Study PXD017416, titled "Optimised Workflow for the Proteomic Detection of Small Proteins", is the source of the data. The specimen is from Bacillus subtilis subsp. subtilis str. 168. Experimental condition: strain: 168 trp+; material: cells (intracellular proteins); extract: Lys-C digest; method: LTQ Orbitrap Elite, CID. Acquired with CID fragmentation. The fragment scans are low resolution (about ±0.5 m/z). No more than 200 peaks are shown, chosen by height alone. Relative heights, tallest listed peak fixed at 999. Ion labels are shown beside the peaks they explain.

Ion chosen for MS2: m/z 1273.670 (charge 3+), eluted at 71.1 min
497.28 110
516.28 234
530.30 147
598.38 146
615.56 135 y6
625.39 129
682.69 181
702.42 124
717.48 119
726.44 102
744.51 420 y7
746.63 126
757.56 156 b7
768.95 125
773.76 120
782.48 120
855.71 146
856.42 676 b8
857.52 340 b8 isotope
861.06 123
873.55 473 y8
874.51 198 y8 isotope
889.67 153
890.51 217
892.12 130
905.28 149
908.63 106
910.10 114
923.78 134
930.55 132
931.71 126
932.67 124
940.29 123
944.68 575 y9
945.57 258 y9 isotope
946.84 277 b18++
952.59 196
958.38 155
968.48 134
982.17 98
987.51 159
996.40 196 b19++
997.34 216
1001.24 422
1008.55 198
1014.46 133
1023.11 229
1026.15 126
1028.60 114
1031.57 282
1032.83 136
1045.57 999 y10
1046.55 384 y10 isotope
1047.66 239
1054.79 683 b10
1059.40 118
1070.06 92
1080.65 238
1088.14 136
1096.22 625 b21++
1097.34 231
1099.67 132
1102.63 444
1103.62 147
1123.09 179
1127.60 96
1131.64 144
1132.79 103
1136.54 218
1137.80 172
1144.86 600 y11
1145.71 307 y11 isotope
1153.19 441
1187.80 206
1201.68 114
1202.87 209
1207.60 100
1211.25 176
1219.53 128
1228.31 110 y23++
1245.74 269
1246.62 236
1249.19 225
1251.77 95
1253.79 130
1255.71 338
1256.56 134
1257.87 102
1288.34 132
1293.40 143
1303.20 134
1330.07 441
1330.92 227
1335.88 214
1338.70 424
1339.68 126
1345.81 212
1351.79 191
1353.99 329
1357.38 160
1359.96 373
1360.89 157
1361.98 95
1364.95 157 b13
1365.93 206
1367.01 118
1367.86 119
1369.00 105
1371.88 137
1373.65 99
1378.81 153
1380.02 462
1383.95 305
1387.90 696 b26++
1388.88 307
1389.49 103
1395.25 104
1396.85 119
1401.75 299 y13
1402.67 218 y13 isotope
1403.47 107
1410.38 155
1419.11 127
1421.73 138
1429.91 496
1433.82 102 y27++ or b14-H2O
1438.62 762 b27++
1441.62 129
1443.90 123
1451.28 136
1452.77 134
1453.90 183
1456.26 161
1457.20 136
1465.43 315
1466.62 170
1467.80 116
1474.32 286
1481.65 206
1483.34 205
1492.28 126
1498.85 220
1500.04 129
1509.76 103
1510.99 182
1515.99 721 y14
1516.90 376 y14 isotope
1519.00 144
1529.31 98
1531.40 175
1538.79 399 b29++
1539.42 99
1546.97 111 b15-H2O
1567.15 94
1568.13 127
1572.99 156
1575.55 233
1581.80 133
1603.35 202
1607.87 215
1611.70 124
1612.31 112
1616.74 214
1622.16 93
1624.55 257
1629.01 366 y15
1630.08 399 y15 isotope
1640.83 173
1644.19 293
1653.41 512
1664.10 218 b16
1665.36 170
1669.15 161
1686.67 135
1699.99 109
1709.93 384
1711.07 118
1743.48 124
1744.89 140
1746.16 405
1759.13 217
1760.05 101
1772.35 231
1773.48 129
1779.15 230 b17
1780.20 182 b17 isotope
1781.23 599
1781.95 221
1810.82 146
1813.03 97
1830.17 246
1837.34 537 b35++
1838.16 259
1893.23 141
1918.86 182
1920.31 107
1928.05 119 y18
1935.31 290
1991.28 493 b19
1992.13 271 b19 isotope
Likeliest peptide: LNGGAM(+57.02)RVPTPNVSLVDLVAELNQEVTAEEVNAALK 0.30; alternatively (+57.02)-LNGGAMRVPTPNVSLVDLVAELNQEVTAEEVNAALK 0.20
The fragments leave the site open.
Measured neutral mass: 3817.988 Da